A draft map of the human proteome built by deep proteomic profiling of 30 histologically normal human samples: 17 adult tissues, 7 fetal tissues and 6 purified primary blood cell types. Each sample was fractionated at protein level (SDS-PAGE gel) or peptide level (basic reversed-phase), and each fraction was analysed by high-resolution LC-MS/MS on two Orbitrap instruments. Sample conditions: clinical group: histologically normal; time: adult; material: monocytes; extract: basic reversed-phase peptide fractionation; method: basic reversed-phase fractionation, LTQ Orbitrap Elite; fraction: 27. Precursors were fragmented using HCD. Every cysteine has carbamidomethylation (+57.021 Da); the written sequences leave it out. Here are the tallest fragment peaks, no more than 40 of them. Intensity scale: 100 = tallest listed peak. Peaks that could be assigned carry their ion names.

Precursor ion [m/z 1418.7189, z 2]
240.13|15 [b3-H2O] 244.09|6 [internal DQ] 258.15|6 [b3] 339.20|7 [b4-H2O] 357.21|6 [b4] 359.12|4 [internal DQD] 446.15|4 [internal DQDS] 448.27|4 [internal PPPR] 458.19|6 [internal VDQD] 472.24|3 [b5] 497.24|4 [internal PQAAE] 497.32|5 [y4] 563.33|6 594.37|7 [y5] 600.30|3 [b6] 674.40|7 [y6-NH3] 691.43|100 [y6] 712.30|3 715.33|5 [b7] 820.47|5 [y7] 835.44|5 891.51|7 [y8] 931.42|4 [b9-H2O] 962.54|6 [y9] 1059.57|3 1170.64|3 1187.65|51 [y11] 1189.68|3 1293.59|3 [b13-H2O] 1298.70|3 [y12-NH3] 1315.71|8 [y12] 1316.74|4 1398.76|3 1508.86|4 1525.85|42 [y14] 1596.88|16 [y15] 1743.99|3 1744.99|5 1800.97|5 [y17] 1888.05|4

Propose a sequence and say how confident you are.
ASVVDQDSFSGFAPLQPQAAEPPPRPK
Assignment confidence: 99%

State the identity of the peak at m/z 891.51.
The ion y8 gives the peak at m/z 891.51; it corresponds to the last 8 residues (AEPPPRPK), charge 1+.